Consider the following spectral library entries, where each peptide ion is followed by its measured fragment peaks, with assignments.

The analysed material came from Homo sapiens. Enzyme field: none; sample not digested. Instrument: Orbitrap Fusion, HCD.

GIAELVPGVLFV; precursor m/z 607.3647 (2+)
86.096=26(imm. L/I) 87.044=3 89.060=8 118.086=7(y(1))
120.081=56(imm. F) 132.102=6 133.086=8 143.118=19(a(2))
155.081=16(int(PG)) 171.113=12(b(2)) 173.128=4 173.481=5
177.112=3 185.165=3 197.129=3(int(VP)) 201.087=13(int(AE))
211.181=3 215.139=3(int(EL-CO)) 226.155=6 228.134=2
233.165=7(int(LF-CO)) 242.150=8(b(3)) 243.134=5(int(EL)) 254.150=29(int(VPG))
261.160=6(int(LF)) 265.155=26(y(2)) 269.150=3 270.182=4(int(GVL))
314.172=10(int(IAE)) 339.239=8 341.219=3 343.198=2(a(4))
367.234=16(int(LVPG)) 371.193=14(b(4)) 378.240=5(y(3)) 382.234=2
413.241=4(int(AELV)) 424.256=4 425.240=4 439.255=2(int(ELVP))
442.266=2 456.282=7(a(5)) 466.266=3(b(5)-H2O) 466.304=3
470.262=9 475.290=5 481.793=3 484.277=21(b(5))
486.308=6 514.303=10(int(PGVLF)) 538.325=4 548.826=6
555.351=11(a(6)) 565.337=4(b(6)-H2O) 583.346=52(b(6)) 613.371=2
631.382=100(y(6)) 730.451=27(y(7)) 737.421=6(b(8)) 836.488=15(b(9))
843.535=3(y(8)) 850.502=3 949.572=28(b(10)) 1096.640=7(b(11))
Est. probability: 0.99